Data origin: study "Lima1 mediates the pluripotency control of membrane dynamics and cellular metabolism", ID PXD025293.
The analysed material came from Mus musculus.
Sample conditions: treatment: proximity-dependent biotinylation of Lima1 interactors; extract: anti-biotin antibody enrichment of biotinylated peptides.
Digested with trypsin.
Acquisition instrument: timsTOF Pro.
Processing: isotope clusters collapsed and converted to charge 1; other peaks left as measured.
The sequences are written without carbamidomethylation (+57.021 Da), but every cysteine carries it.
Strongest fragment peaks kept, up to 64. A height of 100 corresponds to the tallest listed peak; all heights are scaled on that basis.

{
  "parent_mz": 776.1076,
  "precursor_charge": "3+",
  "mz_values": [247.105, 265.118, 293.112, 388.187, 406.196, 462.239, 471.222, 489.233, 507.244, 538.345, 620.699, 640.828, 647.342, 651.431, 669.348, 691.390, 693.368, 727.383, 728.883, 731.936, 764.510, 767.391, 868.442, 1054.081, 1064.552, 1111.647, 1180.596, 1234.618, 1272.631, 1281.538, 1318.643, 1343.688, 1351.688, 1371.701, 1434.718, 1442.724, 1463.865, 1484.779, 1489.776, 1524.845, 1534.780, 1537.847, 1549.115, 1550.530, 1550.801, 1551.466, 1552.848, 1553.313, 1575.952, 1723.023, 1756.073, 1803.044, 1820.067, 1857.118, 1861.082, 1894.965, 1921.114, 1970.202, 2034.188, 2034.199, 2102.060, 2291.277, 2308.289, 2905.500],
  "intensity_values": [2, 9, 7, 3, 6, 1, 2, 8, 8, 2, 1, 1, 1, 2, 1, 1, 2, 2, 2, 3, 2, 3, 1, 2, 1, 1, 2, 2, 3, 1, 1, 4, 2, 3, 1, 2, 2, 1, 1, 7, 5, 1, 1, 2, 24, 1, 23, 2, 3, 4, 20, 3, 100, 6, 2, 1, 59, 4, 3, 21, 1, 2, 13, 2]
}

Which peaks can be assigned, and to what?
[(265.118, "a2"), (293.112, "b2"), (388.187, "b3-H2O"), (406.196, "b3"), (489.233, "b4-H2O"), (507.244, "b4"), (538.345, "y4"), (651.431, "y5"), (731.936, "y12^2"), (764.510, "y6"), (1575.952, "y13"), (1723.023, "y14"), (1756.073, "y15-CH4SO"), (1803.044, "y15-NH3"), (1820.067, "y15"), (1857.118, "y16-CH4SO"), (1921.114, "y16"), (1970.202, "y17-CH4SO"), (2034.199, "y17")]

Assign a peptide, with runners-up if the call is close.
EYITPFIRPVM[+15.9949]QALLHIIR (99%)

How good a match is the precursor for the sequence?
From the calculated m/z, 776.1083, an error of -0.9 ppm follows.

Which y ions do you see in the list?
y4, y5, y6, y12, y13, y14, y15, y16 and y17.